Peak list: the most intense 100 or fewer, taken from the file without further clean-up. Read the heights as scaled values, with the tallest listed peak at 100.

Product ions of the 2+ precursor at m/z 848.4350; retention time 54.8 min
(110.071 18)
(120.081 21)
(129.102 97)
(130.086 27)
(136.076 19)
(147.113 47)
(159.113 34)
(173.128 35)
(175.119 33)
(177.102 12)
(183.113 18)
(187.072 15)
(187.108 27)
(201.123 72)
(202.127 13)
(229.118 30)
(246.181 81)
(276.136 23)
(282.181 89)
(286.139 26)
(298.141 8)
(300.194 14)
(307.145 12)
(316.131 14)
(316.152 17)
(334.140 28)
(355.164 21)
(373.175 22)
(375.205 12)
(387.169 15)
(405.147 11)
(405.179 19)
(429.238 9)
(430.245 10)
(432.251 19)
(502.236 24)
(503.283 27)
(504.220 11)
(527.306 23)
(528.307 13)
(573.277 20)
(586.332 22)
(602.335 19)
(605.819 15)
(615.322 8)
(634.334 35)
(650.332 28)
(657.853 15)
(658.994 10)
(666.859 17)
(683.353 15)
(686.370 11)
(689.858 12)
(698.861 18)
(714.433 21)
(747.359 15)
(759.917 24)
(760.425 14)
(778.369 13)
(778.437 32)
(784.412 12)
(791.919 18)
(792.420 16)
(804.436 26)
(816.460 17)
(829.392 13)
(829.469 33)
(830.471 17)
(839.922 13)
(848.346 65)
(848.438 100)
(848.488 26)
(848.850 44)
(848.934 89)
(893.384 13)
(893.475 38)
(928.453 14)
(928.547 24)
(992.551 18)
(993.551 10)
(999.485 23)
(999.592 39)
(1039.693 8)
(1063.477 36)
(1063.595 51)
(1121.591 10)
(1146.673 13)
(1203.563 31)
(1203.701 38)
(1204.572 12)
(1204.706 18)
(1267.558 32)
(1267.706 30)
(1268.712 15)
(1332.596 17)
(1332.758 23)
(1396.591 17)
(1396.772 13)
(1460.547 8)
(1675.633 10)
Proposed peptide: LSVEGFAVDKM[Oxidation]AGEVK (confidence 99%)
Mods: oxidation on M11
Intensity explained: 42%
Species: Homo sapiens
Measured neutral mass: 1694.855 Da
Stretches of unproven order: L1-S2, F6-K10, G13-E14
Ion assignments:
y1 147.113
y2 246.181
y4 432.251
y5 503.283
y6 650.332
y11 2+ 605.819
y12 2+ 634.334
b2 201.123
b3 300.194
b4 429.238
y1-H2O 129.102
y1-NH3 130.086
b2-H2O 183.113
b3-H2O 282.181
b6-H2O 615.322
a2 173.128
precursor-NH3 2+ 839.922
precursor 2+ 848.438
internal GFA 276.136
internal VEG 286.139
internal SVE-H2O 298.141
internal EGF-H2O 316.131
internal SVE 316.152
internal EGF 334.140
internal SVEG 373.175
internal GFAV 375.205
internal M[Oxidation]AGE 405.147
internal EGFA 405.179
imm. F 120.081
b2 M+1 202.127
precursor 2+ M+1 848.934

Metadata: Sample origin: Homo sapiens. Experimental condition: clinical group: histologically normal; time: adult; material: frontal cortex; extract: basic reversed-phase peptide fractionation; method: basic reversed-phase fractionation, LTQ Orbitrap Elite; fraction: 14. Peptides were produced with trypsin as the protease. Dissociation method: HCD.